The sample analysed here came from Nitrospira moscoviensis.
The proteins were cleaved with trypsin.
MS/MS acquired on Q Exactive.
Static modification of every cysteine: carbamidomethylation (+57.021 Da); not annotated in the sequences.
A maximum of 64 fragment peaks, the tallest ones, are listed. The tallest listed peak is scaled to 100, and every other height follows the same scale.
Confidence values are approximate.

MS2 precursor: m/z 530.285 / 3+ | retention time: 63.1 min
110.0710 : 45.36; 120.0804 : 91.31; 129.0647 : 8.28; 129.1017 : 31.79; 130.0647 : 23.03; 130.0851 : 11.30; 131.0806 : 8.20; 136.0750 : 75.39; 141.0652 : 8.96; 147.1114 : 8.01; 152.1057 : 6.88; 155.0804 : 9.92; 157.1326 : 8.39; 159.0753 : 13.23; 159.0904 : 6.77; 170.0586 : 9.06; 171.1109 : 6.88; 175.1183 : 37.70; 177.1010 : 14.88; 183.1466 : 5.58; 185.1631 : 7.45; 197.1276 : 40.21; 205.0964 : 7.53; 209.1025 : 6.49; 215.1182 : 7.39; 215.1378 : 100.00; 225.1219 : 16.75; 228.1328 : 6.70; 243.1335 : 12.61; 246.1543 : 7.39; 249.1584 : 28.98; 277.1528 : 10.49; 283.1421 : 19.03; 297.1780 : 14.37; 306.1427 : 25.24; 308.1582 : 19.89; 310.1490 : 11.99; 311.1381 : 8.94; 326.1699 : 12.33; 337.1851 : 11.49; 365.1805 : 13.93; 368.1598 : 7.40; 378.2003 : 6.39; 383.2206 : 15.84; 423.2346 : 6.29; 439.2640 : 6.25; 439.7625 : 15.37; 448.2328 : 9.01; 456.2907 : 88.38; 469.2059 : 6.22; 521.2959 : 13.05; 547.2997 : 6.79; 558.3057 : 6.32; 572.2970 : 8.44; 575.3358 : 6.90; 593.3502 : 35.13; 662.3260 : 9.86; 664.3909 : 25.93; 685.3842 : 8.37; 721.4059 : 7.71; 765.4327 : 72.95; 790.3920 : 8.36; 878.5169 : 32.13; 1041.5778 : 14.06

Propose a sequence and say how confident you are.
ELTGFYITAHPLAR
Estimated confidence: very strong, 99%

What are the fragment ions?
175.1183 → y1
246.1543 → y2
456.2907 → y4
593.3502 → y5
297.1780 → y5 2+
664.3909 → y6
765.4327 → y7
383.2206 → y7 2+
878.5169 → y8
439.7625 → y8 2+
1041.5778 → y9
521.2959 → y9 2+
243.1335 → b2
439.2640 → y4-NH3
225.1219 → b2-H2O
326.1699 → b3-H2O
215.1378 → a2
131.0806 → int. TG-CO
141.0652 → int. TG-H2O
159.0753 → int. TG
177.1010 → int. GF-CO
205.0964 → int. GF
209.1025 → int. AH
249.1584 → int. YI-CO
277.1528 → int. YI
283.1421 → int. FY-CO
306.1427 → int. TGF
310.1490 → int. TAH
311.1381 → int. FY
368.1598 → int. GFY
378.2003 → int. YIT
423.2346 → int. ITAH
469.2059 → int. TGFY
110.0710 → imm H
120.0804 → imm F
136.0750 → imm Y

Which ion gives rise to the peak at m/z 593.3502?
The peak at m/z 593.3502 is y5: the last 5 residues (HPLAR), charge 1+.

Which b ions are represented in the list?
b2.